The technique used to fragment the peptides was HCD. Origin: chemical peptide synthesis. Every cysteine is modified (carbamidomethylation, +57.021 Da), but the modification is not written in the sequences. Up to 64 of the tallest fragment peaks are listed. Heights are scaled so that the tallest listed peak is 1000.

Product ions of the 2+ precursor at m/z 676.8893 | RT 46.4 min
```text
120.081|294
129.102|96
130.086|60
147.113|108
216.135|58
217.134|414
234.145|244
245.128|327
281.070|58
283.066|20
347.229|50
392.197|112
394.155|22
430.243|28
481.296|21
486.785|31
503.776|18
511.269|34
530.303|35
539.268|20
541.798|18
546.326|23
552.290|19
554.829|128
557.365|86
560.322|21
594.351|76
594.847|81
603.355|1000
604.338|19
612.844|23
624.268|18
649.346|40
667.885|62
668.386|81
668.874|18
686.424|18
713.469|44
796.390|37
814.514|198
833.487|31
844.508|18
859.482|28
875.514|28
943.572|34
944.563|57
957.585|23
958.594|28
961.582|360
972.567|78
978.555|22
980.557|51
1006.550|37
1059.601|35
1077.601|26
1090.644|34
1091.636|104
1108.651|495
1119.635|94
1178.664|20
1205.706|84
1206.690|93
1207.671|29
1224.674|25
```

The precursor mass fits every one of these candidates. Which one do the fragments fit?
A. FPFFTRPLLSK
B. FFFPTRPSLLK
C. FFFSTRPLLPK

A = FPFFTRPLLSK. The counts of b and y ions that match are 19 for A, 8 for B and 4 for C.

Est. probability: 99%
Fragment assignments: [(120.08, "immonium F"), (129.10, "y1-18"), (130.09, "y1-17"), (147.11, "y1"), (216.14, "y2-18"), (217.13, "a2"), (234.15, "y2"), (245.13, "b2"), (347.23, "y3"), (392.20, "b3"), (481.30, "y8^2+"), (503.78, "b8^2+"), (511.27, "a4"), (539.27, "b4"), (552.29, "FFTR internal"), (554.83, "y9^2+"), (557.37, "y5"), (560.32, "b9^2+"), (594.35, "y10-18^2+"), (594.85, "y10-17^2+"), (603.36, "y10^2+"), (649.35, "PFFTR internal"), (667.89, "precursor-18^2+"), (668.39, "precursor-18^2+ M+1"), (713.47, "y6"), (814.51, "y7"), (943.57, "y8-18"), (944.56, "y8-17"), (961.58, "y8"), (978.56, "a8"), (1006.55, "b8"), (1090.64, "y9-18"), (1091.64, "a9"), (1108.65, "y9"), (1119.64, "b9"), (1205.71, "y10")]